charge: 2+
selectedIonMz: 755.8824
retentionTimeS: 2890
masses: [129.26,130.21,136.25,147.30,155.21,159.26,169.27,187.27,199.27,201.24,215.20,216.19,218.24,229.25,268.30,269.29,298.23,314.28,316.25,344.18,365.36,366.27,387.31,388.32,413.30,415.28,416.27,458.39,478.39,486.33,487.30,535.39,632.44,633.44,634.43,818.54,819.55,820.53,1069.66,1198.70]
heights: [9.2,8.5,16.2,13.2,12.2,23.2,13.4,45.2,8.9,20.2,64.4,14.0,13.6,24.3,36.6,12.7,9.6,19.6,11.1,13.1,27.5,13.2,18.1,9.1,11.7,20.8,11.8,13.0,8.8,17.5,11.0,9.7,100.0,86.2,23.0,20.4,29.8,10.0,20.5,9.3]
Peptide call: VDVESYWPGLFAK (prob. 99%)
Modifications: none
Formula: C73H103N15O20
Calculated mass: 1509.7504 Da
Mass error: -0.1 ppm
Explained intensity: 48%
From protein: Large ribosomal subunit protein P1 (406120, A0A7M6USA7)
Protein positions: 37-49
Organism: Apis mellifera
Measured neutral mass: 1509.750 Da
Stretches of unproven order: V1-D2, E4-Y6
Assigned peaks: 632.44: y6; 215.20: b2; 187.27: a2; 365.36: y3; 159.26: imm. W; 415.28: a4; 818.54: y7; 201.24: y2-NH3; 314.28: b3; 136.25: imm. Y; 218.24: y2; 147.30: y1; 535.39: y5; 129.26: y1-H2O; 478.39: y4

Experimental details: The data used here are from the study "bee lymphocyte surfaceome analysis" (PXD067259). Taxonomy: Apis mellifera. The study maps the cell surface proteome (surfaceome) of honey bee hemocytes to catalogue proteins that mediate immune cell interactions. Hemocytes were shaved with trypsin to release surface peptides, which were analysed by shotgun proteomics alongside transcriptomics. Recorded for this sample: material: hemocytes; extract: cell-surface tryptic shaving peptides. The protease here was trypsin. Instrument and fragmentation method: Orbitrap Exploris 240, HCD. MS2 resolution: low (0.5 m/z tolerance).